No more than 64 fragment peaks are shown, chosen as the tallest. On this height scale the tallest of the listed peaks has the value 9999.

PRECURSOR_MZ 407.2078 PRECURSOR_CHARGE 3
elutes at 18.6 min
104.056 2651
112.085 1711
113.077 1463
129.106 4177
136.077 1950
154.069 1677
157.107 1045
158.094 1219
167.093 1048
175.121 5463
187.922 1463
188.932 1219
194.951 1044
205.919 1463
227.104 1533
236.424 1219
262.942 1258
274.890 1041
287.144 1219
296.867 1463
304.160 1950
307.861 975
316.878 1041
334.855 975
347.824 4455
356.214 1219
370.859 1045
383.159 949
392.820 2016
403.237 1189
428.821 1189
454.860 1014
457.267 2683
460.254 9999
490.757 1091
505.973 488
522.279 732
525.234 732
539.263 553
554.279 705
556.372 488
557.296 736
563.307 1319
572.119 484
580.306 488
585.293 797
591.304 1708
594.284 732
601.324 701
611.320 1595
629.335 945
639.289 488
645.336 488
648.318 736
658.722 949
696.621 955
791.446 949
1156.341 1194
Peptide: KNIDTGMGVER, probability 99%
Bonds covered: 6 of 10
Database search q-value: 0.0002
Organism: Corynebacterium glutamicum
Order not fixed by the main ion series: K1-T5
Ion assignments: 104.056 (immonium M), 158.094 (y1-NH3+), 175.121 (y1+), 287.144 (y5-H2O++), 304.160 (y2+), 403.237 (y3+), 460.254 (y4+), 591.304 (y5+), 611.320 (b6-H2O+), 629.335 (b6+), 648.318 (y6+)

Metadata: The material is from Corynebacterium glutamicum ATCC 13032. Sample conditions: strain: ATCC 13032; genotype: wild type; material: cells; medium: glucose minimal medium; time: late exponential phase; treatment: regular iron; dose: 36 µM iron. The proteins were cleaved with trypsin. The measurements were made on TripleTOF 6600.